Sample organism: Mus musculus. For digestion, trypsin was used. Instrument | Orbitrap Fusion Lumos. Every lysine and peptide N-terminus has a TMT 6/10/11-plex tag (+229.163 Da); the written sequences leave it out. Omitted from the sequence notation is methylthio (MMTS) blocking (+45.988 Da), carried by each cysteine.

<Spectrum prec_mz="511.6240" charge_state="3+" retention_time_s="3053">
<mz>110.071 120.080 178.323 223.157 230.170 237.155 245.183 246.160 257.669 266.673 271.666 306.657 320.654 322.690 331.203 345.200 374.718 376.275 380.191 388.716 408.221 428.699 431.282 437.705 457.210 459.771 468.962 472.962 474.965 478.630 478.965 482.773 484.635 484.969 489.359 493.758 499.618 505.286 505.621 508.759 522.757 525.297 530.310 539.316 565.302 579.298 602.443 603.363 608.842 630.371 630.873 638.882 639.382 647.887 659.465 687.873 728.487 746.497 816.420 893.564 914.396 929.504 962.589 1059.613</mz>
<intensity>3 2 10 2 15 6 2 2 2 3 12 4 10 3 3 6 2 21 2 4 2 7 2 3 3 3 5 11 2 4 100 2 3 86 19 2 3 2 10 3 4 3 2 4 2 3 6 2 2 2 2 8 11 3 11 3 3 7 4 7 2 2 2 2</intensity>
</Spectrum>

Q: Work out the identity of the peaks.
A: y1 +K at 376.275, y2 +I at 489.359, y2++ at 245.183, y3 +L at 602.443, y4 +G at 659.465, y5 +S at 746.497, y6 +F at 893.564, b2++ +SR at 237.155, b3++ +S[+79.9663] at 320.654, b5++ +FS at 437.705, b7++ +GL at 522.757, b8++ +I at 579.298, y5-H2O at 728.487, y7-H3PO4 at 962.589, b3-H3PO4++ at 271.666, b4-H3PO4++ at 345.200, b5-H3PO4++ at 388.716, b5-H2O++ at 428.699, b6-NH3 at 914.396, b6-H2O++ at 457.210, b8-H3PO4 at 1059.613, b8-H3PO4++ at 530.310, p-H3PO4+++ at 478.965, p-H2O+++ at 505.621, Imm-F at 120.080, whole tag at 230.170

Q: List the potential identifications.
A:
- SRS[+79.9663]FSGLIK | 0.95

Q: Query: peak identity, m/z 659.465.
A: For m/z 659.465, the assignment is y4: the last 4 residues (GLIK), charge 1+.

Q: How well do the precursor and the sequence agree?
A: theoretical_mz=511.6249; error=-1.8 ppm.